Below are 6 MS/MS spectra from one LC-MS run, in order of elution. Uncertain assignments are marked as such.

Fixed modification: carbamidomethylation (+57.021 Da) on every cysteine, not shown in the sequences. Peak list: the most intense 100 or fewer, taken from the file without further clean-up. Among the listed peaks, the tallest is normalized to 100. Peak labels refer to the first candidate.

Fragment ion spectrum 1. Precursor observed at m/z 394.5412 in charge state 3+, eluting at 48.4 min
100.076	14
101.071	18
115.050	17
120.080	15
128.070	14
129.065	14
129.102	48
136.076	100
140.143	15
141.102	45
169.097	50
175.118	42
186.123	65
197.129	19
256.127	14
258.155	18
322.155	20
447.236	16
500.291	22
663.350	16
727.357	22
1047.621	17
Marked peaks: no assignments
Leading candidate: unidentified

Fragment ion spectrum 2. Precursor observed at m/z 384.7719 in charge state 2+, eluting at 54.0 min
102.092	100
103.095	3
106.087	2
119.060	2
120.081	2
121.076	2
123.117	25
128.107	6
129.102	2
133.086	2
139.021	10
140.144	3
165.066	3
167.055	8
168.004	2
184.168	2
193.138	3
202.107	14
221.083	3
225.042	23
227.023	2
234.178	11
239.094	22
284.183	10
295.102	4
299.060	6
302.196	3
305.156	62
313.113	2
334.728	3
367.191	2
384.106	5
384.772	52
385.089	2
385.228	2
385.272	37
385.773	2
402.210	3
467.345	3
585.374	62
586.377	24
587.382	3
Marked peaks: no assignments
Leading candidate: unknown

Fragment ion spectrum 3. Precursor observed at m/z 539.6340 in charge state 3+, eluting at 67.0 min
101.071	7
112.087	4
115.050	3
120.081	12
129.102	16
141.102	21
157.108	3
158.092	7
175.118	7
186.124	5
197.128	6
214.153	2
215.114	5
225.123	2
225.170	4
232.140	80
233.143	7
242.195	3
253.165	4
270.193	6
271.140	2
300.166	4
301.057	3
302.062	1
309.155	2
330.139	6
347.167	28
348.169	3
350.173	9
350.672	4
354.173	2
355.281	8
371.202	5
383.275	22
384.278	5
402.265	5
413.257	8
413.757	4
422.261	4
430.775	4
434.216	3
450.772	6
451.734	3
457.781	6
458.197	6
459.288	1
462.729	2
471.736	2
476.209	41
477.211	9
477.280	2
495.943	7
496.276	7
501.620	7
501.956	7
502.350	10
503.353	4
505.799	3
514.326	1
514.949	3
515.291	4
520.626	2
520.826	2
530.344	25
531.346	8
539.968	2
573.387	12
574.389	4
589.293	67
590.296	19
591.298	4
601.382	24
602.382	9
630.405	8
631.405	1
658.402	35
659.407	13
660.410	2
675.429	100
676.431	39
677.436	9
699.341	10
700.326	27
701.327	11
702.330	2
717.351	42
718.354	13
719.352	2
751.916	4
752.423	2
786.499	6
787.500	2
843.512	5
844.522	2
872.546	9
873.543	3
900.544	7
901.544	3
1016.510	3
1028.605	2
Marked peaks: 175.12 [y1 +R] | 717.35 [y6] | 786.50 [b6] | 900.54 [b7 +N] | 450.77 [b7^2] | 515.29 [b8^2 +E] | 157.11 [y1-H2O] | 158.09 [y1-NH3] | 699.34 [y6-H2O] | 700.33 [y6-NH3] | 350.17 [y6-H2O^2] | 225.12 [b2-NH3] | 371.20 [b3-H2O] | 101.07 [a1] | 214.15 [a2] | 872.55 [a7] | 112.09 [imm R-NH3] | 120.08 [imm F] | 350.67 [y6-H2O^2 M+1] | 701.33 [y6-NH3 M+1] | 702.33 [y6-NH3 M+2] | 718.35 [y6 M+1] | 719.35 [y6 M+2] | 787.50 [b6 M+1] | 873.54 [a7 M+1] | 901.54 [b7 M+1]
Leading candidate: QLFRKLNEQSPTR
Match confidence: 0.25
Other candidates: other, probability 0.75

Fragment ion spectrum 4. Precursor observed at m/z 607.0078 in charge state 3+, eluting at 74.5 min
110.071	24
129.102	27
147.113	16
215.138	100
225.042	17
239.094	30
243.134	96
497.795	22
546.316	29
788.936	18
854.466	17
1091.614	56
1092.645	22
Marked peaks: 147.11 [y1 +K] | 497.80 [y7^2] | 1091.61 [y8 +P] | 546.32 [y8^2] | 788.94 [y13^2] | 243.13 [b2 +IE] | 129.10 [y1-H2O] | 215.14 [a2] | 110.07 [imm H]
Leading candidate: IELGDVTPHNIK[GG]QLK
Match confidence: 0.90
Matched intensity: 82% | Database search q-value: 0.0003 | Taxon: Homo sapiens

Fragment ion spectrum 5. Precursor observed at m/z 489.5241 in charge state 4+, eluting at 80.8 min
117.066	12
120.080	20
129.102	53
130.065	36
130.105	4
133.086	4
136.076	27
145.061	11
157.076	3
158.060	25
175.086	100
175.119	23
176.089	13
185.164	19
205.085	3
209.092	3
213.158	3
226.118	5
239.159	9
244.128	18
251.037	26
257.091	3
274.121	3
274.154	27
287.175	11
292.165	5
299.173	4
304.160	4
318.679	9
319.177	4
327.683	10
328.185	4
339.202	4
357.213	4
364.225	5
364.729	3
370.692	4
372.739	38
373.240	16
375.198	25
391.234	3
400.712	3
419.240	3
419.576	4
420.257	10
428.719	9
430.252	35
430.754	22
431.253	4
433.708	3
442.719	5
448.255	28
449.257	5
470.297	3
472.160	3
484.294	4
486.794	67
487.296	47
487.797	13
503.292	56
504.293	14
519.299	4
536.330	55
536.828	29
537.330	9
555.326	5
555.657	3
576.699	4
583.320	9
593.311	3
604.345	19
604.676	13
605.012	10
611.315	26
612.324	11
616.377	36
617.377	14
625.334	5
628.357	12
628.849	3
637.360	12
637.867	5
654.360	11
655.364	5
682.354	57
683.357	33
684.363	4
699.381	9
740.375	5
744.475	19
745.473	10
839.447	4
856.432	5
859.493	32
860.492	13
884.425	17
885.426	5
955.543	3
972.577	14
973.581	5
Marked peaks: no assignments
Leading candidate: no confident match

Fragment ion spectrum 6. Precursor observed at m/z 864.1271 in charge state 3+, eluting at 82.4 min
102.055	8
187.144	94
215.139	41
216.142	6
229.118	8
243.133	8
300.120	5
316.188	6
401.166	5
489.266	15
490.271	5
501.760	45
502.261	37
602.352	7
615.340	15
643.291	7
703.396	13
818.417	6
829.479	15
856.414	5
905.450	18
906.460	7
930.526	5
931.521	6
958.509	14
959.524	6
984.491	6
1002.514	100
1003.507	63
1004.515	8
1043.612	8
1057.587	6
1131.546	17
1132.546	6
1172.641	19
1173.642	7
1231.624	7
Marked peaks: no assignments
Leading candidate: no confident match

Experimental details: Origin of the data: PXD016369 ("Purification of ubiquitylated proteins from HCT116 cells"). The sample material stems from Homo sapiens. The study asks which proteins become ubiquitylated when human colon carcinoma cells are exposed to hyperosmotic stress. HCT116 cells were treated with 0.2 M sucrose for 0, 15 or 30 min in two biological replicate experiments, and di-Gly (ubiquitin remnant) peptides were profiled label-free. Sample details: strain: HCT116; material: cells; health: colon carcinoma; treatment: untreated; dose: 0 M; time: 0 min; extract: di-Gly peptide enrichment of TUBE-captured ubiquitylated proteins. The sample was digested using trypsin. Mass spectrometer: Q Exactive.